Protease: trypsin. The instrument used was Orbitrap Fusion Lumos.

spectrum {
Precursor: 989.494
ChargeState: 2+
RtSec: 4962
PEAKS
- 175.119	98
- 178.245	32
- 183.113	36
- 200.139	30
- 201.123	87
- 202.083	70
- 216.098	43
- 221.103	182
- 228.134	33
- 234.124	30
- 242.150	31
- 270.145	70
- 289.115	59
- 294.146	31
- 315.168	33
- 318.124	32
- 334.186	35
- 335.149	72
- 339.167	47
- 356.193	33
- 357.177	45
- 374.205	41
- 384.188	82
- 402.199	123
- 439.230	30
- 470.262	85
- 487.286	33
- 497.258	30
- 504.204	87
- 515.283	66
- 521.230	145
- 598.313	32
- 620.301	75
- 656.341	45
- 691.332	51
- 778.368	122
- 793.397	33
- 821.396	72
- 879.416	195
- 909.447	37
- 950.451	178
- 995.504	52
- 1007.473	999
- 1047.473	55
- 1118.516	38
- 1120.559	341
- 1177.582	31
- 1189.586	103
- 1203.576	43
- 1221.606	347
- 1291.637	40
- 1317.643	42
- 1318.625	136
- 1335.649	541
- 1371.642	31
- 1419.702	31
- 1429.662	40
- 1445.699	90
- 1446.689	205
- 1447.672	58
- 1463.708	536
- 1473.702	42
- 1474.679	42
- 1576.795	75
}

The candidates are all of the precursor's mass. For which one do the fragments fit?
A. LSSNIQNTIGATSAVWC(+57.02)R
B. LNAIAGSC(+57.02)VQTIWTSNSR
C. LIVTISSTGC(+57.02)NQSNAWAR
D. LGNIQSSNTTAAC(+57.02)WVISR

A fits best. b and y ions matched to peaks: 17 for A, 2 for B, 1 for C and 2 for D.

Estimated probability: 0.99
Identified fragments:
| m/z | ion |
|---|---|
| 175.119 | y1 |
| 183.113 | b2-H2O |
| 200.139 | internal-NI-CO |
| 201.123 | b2 |
| 202.083 | internal-SN |
| 216.098 | internal-NT |
| 228.134 | internal-NI |
| 242.150 | internal-IQ |
| 270.145 | b3-H2O |
| 289.115 | internal-SSN |
| 315.168 | internal-SNI |
| 318.124 | y2-NH3 |
| 335.149 | y2 |
| 356.193 | internal-NIQ |
| 374.205 | a4 |
| 384.188 | b4-H2O |
| 402.199 | b4 |
| 487.286 | a5 |
| 504.204 | y3-NH3 |
| 515.283 | b5 |
| 521.230 | y3 |
| 620.301 | y4 |
| 691.332 | y5 |
| 778.368 | y6 |
| 879.416 | y7 |
| 950.451 | y8 |
| 1007.473 | y9 |
| 1120.559 | y10 |
| 1221.606 | y11 |
| 1317.643 | y12-H2O |
| 1318.625 | y12-NH3 |
| 1335.649 | y12 |
| 1445.699 | y13-H2O |
| 1446.689 | y13-NH3 |
| 1463.708 | y13 |
| 1576.795 | y14 |